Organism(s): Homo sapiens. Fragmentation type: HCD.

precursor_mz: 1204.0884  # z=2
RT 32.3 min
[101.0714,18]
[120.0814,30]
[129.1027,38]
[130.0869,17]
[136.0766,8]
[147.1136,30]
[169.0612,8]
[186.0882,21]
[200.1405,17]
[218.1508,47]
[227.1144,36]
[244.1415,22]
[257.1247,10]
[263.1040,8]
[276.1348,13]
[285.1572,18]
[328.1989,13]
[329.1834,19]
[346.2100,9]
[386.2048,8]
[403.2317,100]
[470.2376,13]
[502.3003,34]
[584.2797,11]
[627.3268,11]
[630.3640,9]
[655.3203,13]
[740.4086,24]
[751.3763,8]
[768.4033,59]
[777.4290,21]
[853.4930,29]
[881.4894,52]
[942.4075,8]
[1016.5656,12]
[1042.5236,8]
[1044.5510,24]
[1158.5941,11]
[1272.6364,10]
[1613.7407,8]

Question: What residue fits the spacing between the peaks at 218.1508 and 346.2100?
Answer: Observed 128.0592, residue mass 128.0586, matched to glutamine (Q).

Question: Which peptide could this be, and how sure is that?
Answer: SRPENAIIYNNNEDFQVGQAK (confidence 0.99)

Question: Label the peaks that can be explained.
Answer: 403.2317: y4+ | 768.4033: b7+ | 881.4894: b8+ | 218.1508: y2+ | 129.1027: y1-H2O+ | 227.1144: b2-NH3+ | 502.3003: y5+ | 120.0814: imm. F | 147.1136: y1+ | 853.4930: a8+ | 740.4086: a7+ | 1044.5510: b9+ | 244.1415: b2+ | 777.4290: y7+ | 186.0882: internal NA | 329.1834: y3-NH3+ | 285.1572: internal QVG | 101.0714: imm. Q | 200.1405: y2-H2O+ | 130.0869: y1-NH3+ | 470.2376: b4+ | 655.3203: b6+ | 276.1348: internal FQ | 328.1989: y3-H2O+ | 1158.5941: b10+ | 584.2797: b5+ | 627.3268: a6+ | 257.1247: internal GQA | 1272.6364: b11+ | 346.2100: y3+ | 630.3640: y6+ | 386.2048: y4-NH3+ | 136.0766: imm. Y | 263.1040: internal DF | 751.3763: b7-NH3+

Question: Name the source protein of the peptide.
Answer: Transketolase (TKT, P29401), residues 473 to 493.